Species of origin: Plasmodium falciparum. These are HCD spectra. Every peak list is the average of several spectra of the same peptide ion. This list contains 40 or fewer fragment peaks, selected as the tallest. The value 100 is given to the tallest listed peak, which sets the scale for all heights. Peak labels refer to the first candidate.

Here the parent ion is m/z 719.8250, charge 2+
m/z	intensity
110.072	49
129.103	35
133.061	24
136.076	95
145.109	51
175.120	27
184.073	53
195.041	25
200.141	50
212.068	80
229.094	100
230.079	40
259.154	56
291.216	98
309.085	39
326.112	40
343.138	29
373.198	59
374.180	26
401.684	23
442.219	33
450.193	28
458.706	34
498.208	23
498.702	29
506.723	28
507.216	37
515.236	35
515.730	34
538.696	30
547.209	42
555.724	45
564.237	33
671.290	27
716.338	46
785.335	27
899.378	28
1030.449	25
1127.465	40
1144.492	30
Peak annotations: {"259.154": "b1", "373.198": "b2", "1030.449": "b8", "1144.492": "b9", "442.219": "b3-H2O", "671.290": "b5-NH3", "785.335": "b6-NH3", "899.378": "b7-NH3", "1127.465": "b9-NH3", "343.138": "internal NNN", "136.076": "immonium Y", "145.109": "cleaved tag"}
Match: (itraq4)-NNSNNNNNNIY (fairly high)
Elemental formula: C54[13C]3H87N20[15N]O23; Monoisotopic mass: 1437.6355 Da; Share of listed intensity explained: 30%; Cleavages seen: 4 of 10; Order taken from the database: S3-N8, I10-Y11